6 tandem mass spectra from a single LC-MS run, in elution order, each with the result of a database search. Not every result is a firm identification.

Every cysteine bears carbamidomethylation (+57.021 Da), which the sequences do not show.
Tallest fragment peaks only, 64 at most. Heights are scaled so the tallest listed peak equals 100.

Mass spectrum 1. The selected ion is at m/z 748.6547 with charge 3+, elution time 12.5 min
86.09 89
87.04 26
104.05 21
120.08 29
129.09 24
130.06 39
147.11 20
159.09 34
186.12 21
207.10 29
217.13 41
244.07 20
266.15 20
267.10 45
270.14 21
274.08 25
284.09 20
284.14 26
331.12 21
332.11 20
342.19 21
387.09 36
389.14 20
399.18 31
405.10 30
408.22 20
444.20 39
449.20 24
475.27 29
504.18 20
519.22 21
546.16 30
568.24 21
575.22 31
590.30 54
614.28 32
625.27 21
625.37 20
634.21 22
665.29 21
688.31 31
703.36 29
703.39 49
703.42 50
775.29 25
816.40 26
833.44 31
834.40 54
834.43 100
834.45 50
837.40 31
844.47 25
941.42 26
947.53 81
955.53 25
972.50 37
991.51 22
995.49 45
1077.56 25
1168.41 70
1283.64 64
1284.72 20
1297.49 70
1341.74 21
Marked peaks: 147.11 -> y1; 159.09 -> immonium W; 590.30 -> y5; 703.39 -> y6; 834.43 -> y7; 947.53 -> y8; 1168.41 -> b9
Peptide call: AYECDLDDWEIMIDTNIK
Confidence: fairly high, 90%

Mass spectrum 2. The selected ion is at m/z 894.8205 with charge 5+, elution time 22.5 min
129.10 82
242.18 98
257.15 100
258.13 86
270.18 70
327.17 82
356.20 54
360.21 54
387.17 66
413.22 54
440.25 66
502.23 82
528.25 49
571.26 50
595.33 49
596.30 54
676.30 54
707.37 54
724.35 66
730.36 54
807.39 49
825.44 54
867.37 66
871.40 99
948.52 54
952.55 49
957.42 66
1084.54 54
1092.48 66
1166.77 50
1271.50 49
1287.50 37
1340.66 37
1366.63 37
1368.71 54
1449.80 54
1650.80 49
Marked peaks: none made
Peptide call: none found

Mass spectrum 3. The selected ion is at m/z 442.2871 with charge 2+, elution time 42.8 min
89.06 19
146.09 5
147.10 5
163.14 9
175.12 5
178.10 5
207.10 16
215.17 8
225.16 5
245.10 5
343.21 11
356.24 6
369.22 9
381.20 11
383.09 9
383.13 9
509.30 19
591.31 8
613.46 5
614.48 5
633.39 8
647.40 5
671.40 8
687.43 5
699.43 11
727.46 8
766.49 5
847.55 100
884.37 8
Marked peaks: none made
Peptide call: no reliable match

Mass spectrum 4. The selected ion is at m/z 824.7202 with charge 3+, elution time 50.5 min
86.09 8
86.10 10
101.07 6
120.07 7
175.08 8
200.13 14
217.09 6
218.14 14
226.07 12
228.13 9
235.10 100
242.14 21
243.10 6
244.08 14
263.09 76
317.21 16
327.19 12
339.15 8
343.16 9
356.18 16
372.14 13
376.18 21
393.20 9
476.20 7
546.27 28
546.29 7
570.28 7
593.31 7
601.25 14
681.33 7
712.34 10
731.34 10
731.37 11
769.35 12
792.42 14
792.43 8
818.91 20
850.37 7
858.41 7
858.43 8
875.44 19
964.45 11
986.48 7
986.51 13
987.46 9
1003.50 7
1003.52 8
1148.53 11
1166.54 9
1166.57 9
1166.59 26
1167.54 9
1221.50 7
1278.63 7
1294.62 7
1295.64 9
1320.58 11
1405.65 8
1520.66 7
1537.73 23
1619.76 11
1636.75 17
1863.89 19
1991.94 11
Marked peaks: 86.10 -> immonium L/I; 731.34 -> b6-H2O; 858.43 -> b17-H2O++; 964.45 -> b9; 1148.53 -> b11; 1405.65 -> b14
Peptide call: FSTHLYGGTPSAVSTNIDIYNSK
Confidence: very low, 35%

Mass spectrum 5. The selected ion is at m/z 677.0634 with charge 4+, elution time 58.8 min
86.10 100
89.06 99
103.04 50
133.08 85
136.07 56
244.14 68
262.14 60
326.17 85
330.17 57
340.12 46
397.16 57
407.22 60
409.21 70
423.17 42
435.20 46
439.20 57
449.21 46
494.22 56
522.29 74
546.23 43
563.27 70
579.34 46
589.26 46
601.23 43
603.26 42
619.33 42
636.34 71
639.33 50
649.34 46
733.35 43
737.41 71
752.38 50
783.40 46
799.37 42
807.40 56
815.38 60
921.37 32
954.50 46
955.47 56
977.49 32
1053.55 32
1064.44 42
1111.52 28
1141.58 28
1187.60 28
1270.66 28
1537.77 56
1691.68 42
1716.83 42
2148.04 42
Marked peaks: 86.10 -> immonium L/I; 409.21 -> y3; 435.20 -> b7++; 522.29 -> y4; 1111.52 -> b9; 1537.77 -> y14
Peptide call: FSYNSNRIEGSGLTYGQTAHIFDK
Confidence: medium, 70%

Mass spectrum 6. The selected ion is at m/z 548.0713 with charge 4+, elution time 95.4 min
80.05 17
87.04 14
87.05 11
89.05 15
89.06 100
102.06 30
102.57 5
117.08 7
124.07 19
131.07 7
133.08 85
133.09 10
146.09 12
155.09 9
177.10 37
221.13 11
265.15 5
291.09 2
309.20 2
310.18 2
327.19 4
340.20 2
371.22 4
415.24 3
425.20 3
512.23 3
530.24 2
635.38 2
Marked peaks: none made
Peptide call: not identified

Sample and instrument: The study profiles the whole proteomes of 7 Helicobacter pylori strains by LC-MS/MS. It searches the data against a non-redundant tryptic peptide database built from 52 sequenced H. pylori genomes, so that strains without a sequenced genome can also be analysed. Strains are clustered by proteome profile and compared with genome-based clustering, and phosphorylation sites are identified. The sample: organism: Helicobacter pylori. The proteins were cleaved with trypsin.